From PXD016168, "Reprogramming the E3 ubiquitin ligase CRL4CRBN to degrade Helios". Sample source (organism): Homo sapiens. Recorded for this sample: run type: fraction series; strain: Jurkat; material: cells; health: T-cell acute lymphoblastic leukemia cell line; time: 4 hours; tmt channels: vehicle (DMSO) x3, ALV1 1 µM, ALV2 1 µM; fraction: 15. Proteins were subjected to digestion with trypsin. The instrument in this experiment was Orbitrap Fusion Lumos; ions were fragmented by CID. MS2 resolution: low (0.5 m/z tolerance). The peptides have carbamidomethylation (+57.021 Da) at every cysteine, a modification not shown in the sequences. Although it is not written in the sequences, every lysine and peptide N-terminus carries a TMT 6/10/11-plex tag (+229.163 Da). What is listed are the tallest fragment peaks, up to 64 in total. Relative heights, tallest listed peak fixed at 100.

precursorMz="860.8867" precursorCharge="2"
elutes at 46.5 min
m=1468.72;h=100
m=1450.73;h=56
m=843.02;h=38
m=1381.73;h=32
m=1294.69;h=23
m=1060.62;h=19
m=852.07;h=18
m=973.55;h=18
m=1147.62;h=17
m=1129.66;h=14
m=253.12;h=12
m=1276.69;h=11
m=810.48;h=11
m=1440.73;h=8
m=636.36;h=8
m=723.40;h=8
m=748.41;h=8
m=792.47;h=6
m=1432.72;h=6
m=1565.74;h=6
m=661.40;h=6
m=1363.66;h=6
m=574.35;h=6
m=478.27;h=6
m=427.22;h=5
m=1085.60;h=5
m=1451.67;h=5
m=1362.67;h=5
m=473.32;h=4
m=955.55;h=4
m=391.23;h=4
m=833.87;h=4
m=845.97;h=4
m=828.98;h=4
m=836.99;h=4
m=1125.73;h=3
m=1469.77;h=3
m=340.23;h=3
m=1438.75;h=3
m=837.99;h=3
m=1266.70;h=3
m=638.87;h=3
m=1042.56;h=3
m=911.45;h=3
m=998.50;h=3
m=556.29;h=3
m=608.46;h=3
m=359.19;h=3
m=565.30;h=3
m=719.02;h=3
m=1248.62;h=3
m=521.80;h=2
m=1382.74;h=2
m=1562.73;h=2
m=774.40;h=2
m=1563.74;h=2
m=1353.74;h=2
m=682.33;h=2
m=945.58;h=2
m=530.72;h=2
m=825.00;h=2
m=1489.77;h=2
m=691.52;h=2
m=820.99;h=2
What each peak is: {"253.12": "y2", "340.23": "y3", "359.19": "b1", "427.22": "y4", "473.32": "b2", "556.29": "y5-H2O", "574.35": "y5", "608.46": "a3", "636.36": "b3", "661.40": "y6", "723.40": "b4", "748.41": "y7", "792.47": "b5-H2O", "810.48": "b5", "852.07": "prec-H2O^2", "911.45": "y8", "955.55": "b6-H2O", "973.55": "b6", "998.50": "y9", "1042.56": "b7-H2O", "1060.62": "b7", "1085.60": "y10", "1129.66": "b8-H2O", "1147.62": "b8", "1248.62": "y11", "1266.70": "a9", "1276.69": "b9-H2O", "1294.69": "b9", "1362.67": "y12", "1363.66": "b10-H2O", "1381.73": "b10", "1382.74": "b10 13C", "1440.73": "a11", "1450.73": "b11-H2O", "1468.72": "b11", "1469.77": "b11 13C", "1565.74": "b12"}
Plausible peptides:
* ENYSSYSSFSSPH | high, 99%
Modifications: only the fixed ones
Precursor mass error: +0.5 ppm
Intensity explained: 80%
Cleavages seen: 12 of 12
Source protein: DBIRD complex subunit ZNF326 (ZNF326, Q5BKZ1)
Position in protein: 152-164
Organism: Homo sapiens
Specificity: one end was not made by the enzyme